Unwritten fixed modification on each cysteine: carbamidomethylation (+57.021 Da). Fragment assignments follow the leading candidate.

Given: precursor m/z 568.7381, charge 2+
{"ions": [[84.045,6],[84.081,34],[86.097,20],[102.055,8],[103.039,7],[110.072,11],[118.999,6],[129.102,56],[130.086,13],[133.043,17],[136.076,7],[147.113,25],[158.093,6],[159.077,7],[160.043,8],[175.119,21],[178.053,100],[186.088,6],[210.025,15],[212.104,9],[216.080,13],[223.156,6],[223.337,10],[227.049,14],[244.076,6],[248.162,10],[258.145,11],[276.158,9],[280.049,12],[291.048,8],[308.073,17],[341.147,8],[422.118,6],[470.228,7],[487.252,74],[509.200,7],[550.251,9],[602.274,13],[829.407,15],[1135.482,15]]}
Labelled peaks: 84.045: E-H2O immonium, 84.081: K-NH3 immonium, 86.097: L/I immonium, 102.055: E immonium, 129.102: y1-H2O, 130.086: y1-NH3, 133.043: a1, 147.113: y1, 244.076: b2-CH4SO, 258.145: y2-H2O, 276.158: y2, 308.073: b2, 341.147: PNE internal, 422.118: b3, 470.228: y4-NH3, 487.252: y4, 602.274: y5, 829.407: y7
Call: CM[+15.9949]NIDPNEK 99%
PTMs: oxidation on M2
Bonds covered: 6 of 8
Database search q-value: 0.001

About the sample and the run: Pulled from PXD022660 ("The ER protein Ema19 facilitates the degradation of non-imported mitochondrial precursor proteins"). Species in the dataset: Chlamydomonas reinhardtii and Saccharomyces cerevisiae. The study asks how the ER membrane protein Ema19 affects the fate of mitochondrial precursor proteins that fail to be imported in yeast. The sample: material: cell lysate; medium: full medium with 2% glucose; extract: GFP-Trap co-immunoprecipitation, on-bead tryptic digest. Enzyme used for proteolysis: trypsin. Data acquired on Q Exactive HF. Where isotope peaks gave a fragment's charge, it was converted to its singly charged m/z.